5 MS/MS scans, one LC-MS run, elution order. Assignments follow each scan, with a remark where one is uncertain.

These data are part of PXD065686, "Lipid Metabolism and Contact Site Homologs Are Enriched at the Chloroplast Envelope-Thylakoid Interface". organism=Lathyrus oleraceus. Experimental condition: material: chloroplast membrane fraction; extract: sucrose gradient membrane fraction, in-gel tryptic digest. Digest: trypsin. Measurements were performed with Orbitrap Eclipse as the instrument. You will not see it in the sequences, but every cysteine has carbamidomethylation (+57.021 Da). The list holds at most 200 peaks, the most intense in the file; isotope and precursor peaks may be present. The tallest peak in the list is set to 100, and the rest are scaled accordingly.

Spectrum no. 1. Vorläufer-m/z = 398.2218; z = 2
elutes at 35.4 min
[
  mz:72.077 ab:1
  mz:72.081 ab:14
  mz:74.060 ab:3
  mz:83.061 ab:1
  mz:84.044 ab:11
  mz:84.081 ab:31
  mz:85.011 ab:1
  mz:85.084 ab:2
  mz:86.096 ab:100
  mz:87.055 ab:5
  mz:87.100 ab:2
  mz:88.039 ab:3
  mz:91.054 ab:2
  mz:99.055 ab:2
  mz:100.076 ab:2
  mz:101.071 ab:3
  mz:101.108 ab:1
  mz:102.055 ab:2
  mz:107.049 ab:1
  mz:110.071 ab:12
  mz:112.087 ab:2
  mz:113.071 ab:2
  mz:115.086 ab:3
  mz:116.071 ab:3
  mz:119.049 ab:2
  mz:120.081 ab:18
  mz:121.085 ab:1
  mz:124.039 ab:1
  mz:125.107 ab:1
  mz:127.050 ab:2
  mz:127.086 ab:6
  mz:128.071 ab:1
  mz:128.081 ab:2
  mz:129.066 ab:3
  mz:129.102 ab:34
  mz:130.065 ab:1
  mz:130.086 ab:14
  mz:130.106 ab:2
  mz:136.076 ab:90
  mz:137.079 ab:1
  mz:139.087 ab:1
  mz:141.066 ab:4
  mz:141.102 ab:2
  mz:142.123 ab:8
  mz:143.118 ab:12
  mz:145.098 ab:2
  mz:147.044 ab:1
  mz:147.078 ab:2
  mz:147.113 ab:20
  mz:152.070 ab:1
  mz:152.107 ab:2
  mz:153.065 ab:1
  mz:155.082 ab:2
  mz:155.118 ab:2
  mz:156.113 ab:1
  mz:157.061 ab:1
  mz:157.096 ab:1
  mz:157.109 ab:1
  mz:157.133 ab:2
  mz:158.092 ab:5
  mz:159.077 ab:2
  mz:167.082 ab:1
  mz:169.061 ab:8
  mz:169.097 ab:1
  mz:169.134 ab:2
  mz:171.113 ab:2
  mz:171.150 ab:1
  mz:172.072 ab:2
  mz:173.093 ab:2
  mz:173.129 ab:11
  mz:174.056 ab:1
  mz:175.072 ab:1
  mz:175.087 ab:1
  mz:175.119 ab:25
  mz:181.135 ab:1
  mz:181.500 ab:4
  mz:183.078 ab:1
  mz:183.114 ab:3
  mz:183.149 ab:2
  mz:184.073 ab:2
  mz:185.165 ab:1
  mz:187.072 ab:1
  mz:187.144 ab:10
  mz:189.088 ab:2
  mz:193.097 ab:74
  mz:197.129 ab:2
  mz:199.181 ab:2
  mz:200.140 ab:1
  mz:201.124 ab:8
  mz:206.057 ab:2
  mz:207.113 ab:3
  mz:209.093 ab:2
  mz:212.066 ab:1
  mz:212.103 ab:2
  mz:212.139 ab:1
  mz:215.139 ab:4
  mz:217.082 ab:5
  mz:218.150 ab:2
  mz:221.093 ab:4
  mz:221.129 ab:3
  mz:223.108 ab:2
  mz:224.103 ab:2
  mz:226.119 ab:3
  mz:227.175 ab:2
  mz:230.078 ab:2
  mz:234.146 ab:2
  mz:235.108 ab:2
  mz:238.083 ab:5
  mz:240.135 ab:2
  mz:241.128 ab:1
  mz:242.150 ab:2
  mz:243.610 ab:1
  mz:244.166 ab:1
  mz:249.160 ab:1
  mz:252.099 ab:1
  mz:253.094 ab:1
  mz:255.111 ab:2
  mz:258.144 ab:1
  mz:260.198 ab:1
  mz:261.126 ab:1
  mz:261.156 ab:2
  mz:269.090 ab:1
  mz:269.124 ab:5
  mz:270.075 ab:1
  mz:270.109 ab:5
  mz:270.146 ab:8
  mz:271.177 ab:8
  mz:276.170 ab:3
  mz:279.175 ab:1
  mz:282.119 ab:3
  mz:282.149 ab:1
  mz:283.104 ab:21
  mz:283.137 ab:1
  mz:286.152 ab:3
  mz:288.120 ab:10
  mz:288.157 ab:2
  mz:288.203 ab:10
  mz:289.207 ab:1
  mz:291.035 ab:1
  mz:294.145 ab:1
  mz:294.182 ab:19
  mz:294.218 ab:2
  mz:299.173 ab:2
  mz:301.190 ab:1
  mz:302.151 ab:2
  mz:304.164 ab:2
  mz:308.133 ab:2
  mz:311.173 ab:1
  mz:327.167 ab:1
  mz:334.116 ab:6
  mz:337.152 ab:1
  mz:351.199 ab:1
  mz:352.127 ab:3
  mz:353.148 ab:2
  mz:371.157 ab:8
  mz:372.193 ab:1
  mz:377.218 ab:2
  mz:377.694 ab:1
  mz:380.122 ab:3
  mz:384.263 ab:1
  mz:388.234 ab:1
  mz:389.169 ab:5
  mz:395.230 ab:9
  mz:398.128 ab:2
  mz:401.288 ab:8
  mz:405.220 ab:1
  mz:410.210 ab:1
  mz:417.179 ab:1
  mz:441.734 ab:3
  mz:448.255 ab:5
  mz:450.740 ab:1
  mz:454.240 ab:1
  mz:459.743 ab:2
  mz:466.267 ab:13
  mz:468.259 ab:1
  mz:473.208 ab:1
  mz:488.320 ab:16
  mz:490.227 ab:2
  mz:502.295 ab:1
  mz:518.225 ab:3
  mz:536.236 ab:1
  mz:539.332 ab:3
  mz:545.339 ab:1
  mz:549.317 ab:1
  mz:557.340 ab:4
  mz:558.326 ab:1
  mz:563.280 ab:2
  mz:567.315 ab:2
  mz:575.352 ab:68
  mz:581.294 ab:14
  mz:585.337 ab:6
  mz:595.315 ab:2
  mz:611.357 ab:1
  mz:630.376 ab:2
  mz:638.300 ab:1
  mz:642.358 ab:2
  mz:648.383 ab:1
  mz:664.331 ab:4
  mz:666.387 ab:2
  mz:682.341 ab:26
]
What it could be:
* GYSSLLR | 0.75
Peak annotations:
y1	175.119
y2	288.203
y3	401.288
y4	488.320
y5	575.352
b2	221.093
y1-H2O	157.109
y1-NH3	158.092
y2-NH3	271.177
y3-NH3	384.263
y5-H2O	557.340
y5-NH3	558.326
y5-H2O²⁺	279.175
b5-H2O	490.227
a2	193.097
internal-SS-CO	147.078
internal-SS-H2O	157.061
internal-SL-CO	173.129
internal-SS	175.072
internal-SL-H2O	183.114
internal-LL-CO	199.181
internal-SL	201.124
internal-LL	227.175
internal-SSL-H2O	270.146
internal-SSL	288.157
L/I immonium	86.096
R-NH3 immonium	112.087
Y immonium	136.076
L/I immonium iso1	87.100
Y immonium iso1	137.079
y2 iso1	289.207

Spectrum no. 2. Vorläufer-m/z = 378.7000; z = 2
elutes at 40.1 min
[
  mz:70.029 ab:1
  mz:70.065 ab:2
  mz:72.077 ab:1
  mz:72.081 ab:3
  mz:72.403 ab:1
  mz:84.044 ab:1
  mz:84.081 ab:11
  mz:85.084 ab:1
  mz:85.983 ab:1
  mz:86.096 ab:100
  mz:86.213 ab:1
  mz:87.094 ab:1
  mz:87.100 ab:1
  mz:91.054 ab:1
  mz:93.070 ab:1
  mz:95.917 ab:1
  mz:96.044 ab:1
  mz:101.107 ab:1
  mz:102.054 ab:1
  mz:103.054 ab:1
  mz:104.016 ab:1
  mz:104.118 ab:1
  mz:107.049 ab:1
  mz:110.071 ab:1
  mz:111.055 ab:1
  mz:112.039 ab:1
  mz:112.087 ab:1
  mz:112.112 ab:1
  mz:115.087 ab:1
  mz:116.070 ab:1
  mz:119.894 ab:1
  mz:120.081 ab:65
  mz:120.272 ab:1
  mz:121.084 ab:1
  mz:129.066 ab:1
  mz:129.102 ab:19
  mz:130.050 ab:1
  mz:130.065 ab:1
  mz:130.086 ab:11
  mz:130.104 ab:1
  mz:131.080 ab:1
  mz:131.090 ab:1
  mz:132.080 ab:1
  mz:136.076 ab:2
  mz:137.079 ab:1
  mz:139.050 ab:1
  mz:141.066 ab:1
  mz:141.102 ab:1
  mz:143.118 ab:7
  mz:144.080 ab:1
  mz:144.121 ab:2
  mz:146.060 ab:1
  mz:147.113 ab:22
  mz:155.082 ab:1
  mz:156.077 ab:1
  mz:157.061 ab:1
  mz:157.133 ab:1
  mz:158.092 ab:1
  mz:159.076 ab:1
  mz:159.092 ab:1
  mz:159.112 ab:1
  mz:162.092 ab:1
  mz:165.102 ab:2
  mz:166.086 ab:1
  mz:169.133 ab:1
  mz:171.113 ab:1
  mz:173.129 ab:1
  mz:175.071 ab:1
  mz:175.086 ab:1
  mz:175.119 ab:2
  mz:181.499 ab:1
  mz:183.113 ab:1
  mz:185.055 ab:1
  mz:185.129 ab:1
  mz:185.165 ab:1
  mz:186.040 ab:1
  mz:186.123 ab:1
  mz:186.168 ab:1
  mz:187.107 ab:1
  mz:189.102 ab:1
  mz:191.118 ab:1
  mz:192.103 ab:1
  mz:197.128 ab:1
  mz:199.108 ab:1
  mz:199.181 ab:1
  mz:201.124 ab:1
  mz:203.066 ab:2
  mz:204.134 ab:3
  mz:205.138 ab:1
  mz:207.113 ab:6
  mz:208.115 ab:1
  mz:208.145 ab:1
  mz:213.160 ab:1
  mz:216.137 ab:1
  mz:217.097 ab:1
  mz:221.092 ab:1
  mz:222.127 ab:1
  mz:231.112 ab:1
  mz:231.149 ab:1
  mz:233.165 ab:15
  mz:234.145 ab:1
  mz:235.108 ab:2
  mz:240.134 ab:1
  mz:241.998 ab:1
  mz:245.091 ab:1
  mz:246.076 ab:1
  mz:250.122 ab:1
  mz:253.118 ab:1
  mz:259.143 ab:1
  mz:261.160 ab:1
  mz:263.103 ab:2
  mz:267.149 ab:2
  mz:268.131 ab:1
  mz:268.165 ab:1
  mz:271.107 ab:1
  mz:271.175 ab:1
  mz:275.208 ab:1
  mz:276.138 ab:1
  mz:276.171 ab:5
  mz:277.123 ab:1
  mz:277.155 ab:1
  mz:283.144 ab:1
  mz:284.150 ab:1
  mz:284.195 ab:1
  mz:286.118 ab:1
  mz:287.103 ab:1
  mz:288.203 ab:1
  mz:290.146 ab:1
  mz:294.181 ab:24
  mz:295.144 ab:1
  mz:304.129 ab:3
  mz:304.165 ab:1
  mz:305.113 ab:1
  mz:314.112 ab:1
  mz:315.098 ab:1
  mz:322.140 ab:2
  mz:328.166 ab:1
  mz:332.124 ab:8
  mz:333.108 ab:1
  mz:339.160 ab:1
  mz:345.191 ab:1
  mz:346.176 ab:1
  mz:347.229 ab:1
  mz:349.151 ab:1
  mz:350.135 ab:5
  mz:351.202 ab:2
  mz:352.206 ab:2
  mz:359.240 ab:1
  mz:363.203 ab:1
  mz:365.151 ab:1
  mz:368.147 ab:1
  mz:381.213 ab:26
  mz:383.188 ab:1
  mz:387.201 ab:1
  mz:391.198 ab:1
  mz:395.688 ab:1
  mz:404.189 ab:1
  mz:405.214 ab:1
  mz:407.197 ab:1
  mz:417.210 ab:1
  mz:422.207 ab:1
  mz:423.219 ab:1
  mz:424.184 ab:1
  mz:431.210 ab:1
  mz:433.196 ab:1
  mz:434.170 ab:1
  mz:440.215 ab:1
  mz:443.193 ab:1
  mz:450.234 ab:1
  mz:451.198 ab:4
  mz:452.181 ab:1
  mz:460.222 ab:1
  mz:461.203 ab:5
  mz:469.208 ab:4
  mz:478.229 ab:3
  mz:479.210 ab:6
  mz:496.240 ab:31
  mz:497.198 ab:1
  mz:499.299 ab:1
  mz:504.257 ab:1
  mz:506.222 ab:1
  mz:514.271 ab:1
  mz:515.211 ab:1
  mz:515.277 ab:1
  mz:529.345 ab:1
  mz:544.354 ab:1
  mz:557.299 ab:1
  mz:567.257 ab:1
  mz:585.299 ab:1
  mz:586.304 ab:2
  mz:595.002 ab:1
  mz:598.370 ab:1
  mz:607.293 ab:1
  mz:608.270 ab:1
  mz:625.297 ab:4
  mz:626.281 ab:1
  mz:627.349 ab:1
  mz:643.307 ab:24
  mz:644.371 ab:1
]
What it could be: not identified

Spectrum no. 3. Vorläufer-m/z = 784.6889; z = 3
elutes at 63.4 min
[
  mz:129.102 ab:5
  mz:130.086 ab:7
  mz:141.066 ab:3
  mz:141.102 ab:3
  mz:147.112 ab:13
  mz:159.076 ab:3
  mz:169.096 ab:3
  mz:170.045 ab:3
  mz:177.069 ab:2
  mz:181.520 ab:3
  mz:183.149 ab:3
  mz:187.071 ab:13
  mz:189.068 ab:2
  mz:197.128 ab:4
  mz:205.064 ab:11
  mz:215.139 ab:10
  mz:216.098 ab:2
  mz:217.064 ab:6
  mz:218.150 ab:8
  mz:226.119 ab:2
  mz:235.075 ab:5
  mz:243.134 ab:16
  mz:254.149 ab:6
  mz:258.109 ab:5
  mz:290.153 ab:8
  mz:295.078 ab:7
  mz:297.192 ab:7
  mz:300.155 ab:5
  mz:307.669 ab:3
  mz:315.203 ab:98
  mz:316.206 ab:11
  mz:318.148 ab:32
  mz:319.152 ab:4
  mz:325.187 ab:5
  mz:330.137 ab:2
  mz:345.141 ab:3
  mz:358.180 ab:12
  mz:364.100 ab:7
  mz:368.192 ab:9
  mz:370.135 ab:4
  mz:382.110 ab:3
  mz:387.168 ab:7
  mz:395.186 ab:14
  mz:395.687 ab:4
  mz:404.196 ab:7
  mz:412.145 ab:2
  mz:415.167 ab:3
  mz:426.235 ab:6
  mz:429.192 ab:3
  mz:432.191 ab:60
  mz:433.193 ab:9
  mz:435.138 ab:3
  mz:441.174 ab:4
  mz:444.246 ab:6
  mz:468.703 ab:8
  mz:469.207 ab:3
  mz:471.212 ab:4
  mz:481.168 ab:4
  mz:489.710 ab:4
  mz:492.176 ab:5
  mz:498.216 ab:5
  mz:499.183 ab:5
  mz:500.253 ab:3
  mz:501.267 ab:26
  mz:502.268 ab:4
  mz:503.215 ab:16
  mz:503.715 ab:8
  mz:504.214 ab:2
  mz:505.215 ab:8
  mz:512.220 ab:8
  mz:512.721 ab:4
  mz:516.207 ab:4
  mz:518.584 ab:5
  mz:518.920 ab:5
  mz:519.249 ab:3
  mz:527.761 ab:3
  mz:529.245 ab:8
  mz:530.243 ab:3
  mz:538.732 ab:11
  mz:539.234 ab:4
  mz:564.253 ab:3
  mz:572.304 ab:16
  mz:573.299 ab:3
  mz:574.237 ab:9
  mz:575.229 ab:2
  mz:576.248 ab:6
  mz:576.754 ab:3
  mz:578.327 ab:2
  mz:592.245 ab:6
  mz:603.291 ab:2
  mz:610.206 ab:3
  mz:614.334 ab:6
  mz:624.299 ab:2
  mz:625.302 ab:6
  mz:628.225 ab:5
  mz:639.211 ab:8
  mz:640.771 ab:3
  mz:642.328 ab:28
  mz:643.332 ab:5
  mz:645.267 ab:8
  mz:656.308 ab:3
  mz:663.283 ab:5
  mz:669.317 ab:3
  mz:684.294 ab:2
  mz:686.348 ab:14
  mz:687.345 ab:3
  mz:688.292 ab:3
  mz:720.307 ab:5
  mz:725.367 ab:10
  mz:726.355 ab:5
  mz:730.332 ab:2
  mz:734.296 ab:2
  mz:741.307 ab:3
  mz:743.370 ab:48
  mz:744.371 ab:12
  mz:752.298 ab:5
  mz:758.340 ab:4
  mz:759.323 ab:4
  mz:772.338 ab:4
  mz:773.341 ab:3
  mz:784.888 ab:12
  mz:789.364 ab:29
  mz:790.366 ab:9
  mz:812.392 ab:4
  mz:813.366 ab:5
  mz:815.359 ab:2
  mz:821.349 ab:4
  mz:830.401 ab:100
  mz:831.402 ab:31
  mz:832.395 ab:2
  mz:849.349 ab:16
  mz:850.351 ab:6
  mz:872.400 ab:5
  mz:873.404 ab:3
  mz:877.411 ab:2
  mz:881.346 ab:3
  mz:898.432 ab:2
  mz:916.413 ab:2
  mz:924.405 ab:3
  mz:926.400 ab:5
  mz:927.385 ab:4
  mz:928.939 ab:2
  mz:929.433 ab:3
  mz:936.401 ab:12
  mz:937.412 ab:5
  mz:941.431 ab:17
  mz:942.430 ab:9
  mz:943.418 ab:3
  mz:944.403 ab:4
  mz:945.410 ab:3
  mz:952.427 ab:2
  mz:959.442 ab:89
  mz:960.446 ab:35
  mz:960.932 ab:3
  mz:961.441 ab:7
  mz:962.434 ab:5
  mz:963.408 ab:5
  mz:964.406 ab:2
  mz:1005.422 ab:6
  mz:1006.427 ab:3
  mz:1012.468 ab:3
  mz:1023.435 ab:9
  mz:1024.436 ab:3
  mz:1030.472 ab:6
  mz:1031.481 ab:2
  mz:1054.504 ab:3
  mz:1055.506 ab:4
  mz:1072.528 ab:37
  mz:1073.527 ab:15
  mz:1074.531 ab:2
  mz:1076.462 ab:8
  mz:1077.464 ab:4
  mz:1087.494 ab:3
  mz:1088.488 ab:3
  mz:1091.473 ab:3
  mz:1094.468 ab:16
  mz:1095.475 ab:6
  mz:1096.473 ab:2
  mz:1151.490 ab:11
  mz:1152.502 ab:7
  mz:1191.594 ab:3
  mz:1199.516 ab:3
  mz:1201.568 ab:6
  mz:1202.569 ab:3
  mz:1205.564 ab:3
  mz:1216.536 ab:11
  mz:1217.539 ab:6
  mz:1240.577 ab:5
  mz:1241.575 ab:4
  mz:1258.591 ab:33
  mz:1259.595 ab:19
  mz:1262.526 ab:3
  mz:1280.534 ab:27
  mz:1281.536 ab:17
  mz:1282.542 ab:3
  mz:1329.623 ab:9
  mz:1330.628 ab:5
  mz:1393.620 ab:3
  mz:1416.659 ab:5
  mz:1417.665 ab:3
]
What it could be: unidentified

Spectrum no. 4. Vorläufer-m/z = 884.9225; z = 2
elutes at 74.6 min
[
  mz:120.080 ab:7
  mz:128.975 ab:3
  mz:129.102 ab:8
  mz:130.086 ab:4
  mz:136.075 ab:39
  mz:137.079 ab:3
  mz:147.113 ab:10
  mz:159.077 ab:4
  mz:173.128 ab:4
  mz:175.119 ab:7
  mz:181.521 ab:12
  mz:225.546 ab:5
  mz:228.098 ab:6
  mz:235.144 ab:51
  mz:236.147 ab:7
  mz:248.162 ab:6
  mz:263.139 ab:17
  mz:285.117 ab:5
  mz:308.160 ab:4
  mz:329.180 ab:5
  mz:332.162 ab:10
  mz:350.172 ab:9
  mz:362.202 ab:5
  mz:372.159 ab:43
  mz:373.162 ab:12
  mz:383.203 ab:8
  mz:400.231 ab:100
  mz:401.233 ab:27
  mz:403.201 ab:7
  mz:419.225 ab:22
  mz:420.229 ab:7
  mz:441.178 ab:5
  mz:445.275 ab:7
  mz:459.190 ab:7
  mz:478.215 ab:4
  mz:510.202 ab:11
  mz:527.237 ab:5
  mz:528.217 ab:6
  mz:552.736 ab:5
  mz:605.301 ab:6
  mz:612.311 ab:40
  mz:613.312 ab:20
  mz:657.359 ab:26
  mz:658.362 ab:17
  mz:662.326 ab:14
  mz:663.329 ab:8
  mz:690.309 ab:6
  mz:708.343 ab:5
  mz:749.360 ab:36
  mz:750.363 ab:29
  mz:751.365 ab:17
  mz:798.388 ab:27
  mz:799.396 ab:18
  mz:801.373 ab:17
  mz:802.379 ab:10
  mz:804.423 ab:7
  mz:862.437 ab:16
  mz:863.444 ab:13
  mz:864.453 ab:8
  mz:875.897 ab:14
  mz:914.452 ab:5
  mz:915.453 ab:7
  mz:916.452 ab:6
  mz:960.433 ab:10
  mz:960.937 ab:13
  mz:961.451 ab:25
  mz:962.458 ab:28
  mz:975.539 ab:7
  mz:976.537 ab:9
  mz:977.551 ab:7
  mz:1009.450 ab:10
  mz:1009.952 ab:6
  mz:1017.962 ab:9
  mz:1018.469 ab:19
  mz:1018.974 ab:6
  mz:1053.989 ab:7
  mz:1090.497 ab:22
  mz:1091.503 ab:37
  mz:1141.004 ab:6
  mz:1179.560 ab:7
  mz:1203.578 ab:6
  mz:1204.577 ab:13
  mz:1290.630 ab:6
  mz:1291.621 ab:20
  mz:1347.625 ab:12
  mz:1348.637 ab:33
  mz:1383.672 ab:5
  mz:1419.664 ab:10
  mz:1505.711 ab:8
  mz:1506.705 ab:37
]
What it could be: not identified

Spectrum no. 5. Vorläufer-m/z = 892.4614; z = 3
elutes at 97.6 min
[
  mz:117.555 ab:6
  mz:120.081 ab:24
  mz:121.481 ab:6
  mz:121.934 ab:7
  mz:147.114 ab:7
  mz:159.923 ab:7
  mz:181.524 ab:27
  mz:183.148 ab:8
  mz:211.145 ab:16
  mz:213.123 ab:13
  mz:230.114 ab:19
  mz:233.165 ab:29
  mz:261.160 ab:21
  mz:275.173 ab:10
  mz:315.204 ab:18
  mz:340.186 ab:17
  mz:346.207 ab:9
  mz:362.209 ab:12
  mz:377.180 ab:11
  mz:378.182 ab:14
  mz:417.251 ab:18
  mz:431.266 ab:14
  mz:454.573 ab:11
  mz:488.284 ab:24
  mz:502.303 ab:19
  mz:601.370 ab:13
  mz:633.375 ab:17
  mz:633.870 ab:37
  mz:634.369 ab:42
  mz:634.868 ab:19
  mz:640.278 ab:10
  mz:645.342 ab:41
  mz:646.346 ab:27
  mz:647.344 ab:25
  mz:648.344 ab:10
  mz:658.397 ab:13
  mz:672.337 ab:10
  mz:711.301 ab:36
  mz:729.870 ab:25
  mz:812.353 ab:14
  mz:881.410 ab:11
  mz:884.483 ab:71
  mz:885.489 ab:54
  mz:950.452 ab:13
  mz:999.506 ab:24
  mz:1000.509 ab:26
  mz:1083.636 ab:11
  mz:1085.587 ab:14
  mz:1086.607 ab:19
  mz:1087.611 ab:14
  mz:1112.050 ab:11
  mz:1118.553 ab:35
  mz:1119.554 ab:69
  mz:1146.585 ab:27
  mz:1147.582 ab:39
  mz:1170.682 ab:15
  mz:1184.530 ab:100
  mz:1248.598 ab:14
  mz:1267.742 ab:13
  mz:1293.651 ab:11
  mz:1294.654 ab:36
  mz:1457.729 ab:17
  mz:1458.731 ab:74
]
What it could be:
* NLNFFTRIFTQFFDPEGIAAAQK | 0.99
Peak annotations:
y1	147.114
y2	275.173
y3	346.207
y4	417.251
y5	488.284
y6	601.370
y7	658.397
y9	884.483
y10	999.506
y11	1146.585
y12	1293.651
b16-H2O²⁺	1000.509
F immonium	120.081
y9 iso1	885.489